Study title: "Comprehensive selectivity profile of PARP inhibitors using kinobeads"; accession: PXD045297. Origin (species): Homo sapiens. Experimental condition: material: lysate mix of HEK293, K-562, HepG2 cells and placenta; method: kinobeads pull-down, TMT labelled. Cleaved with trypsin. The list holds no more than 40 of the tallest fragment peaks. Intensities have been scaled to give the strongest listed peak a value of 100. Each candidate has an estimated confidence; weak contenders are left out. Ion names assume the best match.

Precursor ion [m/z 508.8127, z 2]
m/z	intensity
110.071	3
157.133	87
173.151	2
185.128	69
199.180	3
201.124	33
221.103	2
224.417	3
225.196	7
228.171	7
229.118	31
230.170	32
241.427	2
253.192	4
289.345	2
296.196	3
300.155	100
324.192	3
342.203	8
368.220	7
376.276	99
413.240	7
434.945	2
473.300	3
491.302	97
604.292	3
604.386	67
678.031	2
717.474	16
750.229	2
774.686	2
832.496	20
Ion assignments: 376.28 [y1 +K(tmt)], 491.30 [y2 +D], 604.39 [y3 +L], 717.47 [y4 +L], 832.50 [y5 +D], 185.13 [b2 +AL], 300.16 [b3 +D], 413.24 [b4 +L], 157.13 [a2], 201.12 [internal LD-CO], 229.12 [internal LD], 342.20 [internal LDL], 230.17 [intact tag]
Peptide: ALDLLDK(tmt) (50%); or ALDLIDK(tmt) (50%)
I/L variants: identical fragment masses.
Neutral mass: 1015.611 Da